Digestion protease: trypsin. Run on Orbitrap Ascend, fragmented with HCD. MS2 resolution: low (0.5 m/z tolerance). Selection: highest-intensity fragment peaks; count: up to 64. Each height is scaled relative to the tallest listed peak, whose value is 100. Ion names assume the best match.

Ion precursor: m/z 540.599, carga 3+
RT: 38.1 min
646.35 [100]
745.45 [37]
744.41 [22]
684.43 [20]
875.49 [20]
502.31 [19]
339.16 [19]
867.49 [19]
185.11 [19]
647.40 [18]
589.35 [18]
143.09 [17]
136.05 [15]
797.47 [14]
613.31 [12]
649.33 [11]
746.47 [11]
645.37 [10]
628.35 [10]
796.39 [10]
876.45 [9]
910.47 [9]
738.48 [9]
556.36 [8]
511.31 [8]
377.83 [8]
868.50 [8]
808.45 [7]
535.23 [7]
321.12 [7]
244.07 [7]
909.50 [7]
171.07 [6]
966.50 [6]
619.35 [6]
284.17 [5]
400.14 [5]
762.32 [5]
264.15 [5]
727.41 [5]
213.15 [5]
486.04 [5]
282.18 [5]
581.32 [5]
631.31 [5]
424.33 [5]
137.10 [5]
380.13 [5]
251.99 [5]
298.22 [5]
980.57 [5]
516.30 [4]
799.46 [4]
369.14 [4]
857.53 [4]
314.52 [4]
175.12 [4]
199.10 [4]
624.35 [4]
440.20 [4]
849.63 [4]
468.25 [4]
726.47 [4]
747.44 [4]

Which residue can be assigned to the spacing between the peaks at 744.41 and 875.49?
The peaks are 131.08 apart, matching methionine (M) with residue mass 131.04.

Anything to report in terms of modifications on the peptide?
Yes, it carries a heavy SILAC label on K3 and a heavy SILAC label on R14.

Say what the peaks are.
136.05	imm Y
185.11	y1
282.18	y2
339.16	y3
502.31	y4
511.31	y9-18^2
516.30	b9^2
581.32	b5
589.35	y5
628.35	y11^2 or y6-18
646.35	y6
647.40	y6 iso1
726.47	b6-18
744.41	b6
745.45	y7
746.47	y7 iso1
875.49	b7

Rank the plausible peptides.
IDK(+8)TDYMVGSYGPR(+10) (very strong)

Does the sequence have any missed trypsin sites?
No missed cleavages.